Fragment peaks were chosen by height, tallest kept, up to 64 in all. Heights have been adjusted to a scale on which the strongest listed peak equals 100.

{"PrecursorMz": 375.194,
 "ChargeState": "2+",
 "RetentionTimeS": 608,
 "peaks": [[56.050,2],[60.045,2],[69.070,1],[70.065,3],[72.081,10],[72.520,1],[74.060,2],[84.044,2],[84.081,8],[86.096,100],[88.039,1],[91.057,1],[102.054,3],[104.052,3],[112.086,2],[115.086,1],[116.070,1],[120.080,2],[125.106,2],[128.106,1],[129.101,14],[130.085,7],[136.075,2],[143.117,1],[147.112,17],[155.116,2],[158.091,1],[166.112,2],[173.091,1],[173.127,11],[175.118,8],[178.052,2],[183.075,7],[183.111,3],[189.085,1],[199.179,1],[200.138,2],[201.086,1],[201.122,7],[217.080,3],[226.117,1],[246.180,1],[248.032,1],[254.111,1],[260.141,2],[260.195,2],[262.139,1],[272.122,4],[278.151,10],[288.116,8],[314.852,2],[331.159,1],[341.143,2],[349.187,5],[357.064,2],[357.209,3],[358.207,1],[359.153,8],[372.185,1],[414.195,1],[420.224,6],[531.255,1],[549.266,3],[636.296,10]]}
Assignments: 60.05 Imm-S | 84.04 Imm-E-H2O | 84.08 Imm-K-NH3 | 86.10 Imm-L/I | 102.05 Imm-E | 104.05 Imm-M | 129.10 y1-H2O | 130.09 y1-NH3 | 147.11 y1 | 173.09 internal-EA-CO | 173.13 a2 | 183.08 internal-EA-H2O | 183.11 b2-H2O | 189.09 internal-SE-CO | 201.09 internal-EA | 201.12 b2 | 217.08 internal-SE | 254.11 internal-EAA-H2O | 260.14 y2-H2O | 272.12 internal-EAA | 278.15 y2 | 288.12 internal-SEA | 349.19 y3 | 359.15 internal-SEAA | 420.22 y4 | 531.26 y5-H2O | 549.27 y5 | 636.30 y6
Candidate: LSEAAMK (99%)
PTMs: none
Monoisotopic mass: 748.3789 Da
Matched intensity: 77%
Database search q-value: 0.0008
From protein: Acetoacetate metabolism regulatory protein AtoC (atoC, A0A0K2GID8)
Residues: 341-347
Taxon: Nitrospira moscoviensis
Observed mass: 748.373 Da

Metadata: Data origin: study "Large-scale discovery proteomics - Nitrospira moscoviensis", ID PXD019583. Organism: Nitrospira moscoviensis. Recorded for this sample: run type: fraction series; strain: M-1; genome: NZ_CP011801.1; material: cells; medium: NOB mineral salts medium with nitrite; setting: membrane bioreactor, steady state; extract: soluble protein fraction, high pH reversed-phase fractionated; fraction: high pH fraction 1. The digesting enzyme was trypsin. Acquisition instrument: Q Exactive.